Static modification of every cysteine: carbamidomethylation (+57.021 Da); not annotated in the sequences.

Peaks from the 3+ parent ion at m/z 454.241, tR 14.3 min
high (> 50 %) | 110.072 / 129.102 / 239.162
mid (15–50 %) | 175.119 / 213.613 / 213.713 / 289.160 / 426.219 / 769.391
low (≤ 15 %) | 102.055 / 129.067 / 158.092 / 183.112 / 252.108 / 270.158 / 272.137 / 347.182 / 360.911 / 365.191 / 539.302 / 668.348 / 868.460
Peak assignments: imm E 102.055, imm H 110.072, y1-NH3 158.092, y1 175.119, y3++ 213.613, internal-NH 252.108, y4++ 270.158, y2-NH3 272.137, y2 289.160, b6++ 347.182, b3 365.191, y3 426.219, y4 539.302, y5 668.348, y6 769.391, y7 868.460
Assignment: INHQVTEIHNR - high
Modified residues: none; Bonds covered: 8 of 10; Protein: Peroxisomal ATPase PEX1 (DPMN_139144, A0A9D4G5S8); Taxon: Dreissena polymorpha; Measured neutral mass: 1359.701 Da; Order taken from the database: I1-H3

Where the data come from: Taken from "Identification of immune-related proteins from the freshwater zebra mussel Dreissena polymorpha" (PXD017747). The sample material stems from Dreissena polymorpha. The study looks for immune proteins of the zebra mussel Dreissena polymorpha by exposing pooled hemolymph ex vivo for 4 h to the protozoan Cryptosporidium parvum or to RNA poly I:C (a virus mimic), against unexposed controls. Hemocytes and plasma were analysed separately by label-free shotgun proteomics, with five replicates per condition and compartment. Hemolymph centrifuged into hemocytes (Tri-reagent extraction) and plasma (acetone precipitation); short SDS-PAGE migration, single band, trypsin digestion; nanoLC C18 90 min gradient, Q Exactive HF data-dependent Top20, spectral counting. Digestion: trypsin. Data acquired on Q Exactive HF.